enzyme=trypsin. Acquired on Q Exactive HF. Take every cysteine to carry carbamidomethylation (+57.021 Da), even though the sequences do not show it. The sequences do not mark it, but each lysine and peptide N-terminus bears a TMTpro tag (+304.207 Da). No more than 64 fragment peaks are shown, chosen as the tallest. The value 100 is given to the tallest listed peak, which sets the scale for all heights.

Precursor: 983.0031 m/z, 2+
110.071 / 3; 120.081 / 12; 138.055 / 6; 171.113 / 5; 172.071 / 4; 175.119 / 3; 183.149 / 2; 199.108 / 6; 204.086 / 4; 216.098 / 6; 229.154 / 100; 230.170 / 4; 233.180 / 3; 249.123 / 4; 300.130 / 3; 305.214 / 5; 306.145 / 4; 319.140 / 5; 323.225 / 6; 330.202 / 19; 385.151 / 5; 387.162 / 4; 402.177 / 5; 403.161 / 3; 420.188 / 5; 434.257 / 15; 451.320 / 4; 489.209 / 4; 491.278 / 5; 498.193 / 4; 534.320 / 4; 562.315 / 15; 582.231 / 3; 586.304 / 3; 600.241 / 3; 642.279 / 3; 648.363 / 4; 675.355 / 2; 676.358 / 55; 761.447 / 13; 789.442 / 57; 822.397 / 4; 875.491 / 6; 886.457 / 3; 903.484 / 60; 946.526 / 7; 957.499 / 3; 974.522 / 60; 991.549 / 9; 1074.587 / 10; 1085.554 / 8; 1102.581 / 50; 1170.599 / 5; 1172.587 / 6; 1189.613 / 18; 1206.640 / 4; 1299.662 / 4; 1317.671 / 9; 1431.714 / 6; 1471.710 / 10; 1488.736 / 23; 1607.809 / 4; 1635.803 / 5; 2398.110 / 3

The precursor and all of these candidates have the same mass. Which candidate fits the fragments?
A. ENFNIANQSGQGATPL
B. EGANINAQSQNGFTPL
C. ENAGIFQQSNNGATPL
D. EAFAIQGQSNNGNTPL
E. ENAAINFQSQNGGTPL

B - EGANINAQSQNGFTPL. The matched b and y ions number 4 for A, 15 for B, 6 for C, 4 for D and 4 for E.

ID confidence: almost certain
Annotation: 120.081 is imm. F, 171.113 is internal TP-CO, 172.071 is internal NG, 199.108 is internal TP, 216.098 is internal QS, 229.154 is y2, 249.123 is internal FT, 300.130 is internal QNG, 305.214 is intact tag, 306.145 is internal GFT, 319.140 is internal NGF, 330.202 is y3, 387.162 is internal SQNG, 420.188 is internal NGFT, 434.257 is b1, 491.278 is b2, 534.320 is a3, 562.315 is b3, 648.363 is a4, 676.358 is b4, 761.447 is a5, 789.442 is b5, 875.491 is a6, 886.457 is b6-NH3, 903.484 is b6, 946.526 is a7, 957.499 is b7-NH3, 974.522 is b7, 1074.587 is a8, 1085.554 is b8-NH3, 1102.581 is b8, 1172.587 is b9-NH3, 1189.613 is b9, 1299.662 is b10-H2O, 1317.671 is b10, 1431.714 is b11, 1471.710 is b12-NH3, 1488.736 is b12, 1607.809 is a13, 1635.803 is b13